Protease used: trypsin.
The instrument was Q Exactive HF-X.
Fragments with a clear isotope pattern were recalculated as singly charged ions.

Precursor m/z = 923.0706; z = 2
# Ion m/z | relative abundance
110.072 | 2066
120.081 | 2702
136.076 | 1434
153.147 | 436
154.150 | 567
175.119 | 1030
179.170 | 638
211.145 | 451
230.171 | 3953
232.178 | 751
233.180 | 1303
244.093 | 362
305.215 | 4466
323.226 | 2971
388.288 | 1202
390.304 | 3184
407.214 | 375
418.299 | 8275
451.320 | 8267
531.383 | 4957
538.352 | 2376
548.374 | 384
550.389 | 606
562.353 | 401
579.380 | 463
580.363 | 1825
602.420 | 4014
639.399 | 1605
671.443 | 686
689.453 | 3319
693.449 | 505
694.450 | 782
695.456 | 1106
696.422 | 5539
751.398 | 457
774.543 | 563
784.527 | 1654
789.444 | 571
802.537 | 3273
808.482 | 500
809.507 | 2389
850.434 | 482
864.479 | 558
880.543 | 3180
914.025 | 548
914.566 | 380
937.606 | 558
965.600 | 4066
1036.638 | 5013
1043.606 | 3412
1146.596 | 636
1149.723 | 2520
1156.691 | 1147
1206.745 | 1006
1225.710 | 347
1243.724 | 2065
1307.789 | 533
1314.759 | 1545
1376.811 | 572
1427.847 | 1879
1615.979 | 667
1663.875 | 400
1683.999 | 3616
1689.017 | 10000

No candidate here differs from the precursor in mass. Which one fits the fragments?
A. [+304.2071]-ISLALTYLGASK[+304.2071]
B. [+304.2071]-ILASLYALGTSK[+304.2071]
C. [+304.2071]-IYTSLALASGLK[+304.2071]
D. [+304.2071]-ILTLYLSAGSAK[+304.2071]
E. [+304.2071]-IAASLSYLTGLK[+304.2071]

(B)
b and y ions matched to peaks: 9 for A, 21 for B, 3 for C, 5 for D and 3 for E.

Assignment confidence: secure
Labelled peaks: y1+ 451.320, y2+ 538.352, y3+ 639.399, y4+ 696.422, y5+ 809.507, y6+ 880.543, y7+ 1043.606, y8+ 1156.691, y9+ 1243.724, y10+ 1314.759, y11+ 1427.847, b1+ 418.299, b2+ 531.383, b3+ 602.420, b4+ 689.453, b5+ 802.537, b6+ 965.600, b7+ 1036.638, b8+ 1149.723, b9+ 1206.745, b10+ 1307.789, y9-H2O+ 1225.710, b4-H2O+ 671.443, b5-H2O+ 784.527, b11-H2O+ 1376.811, a1+ 390.304, a5+ 774.543, a6+ 937.606, precursor-NH3++ 914.566, Y immonium 136.076, tag ion 305.215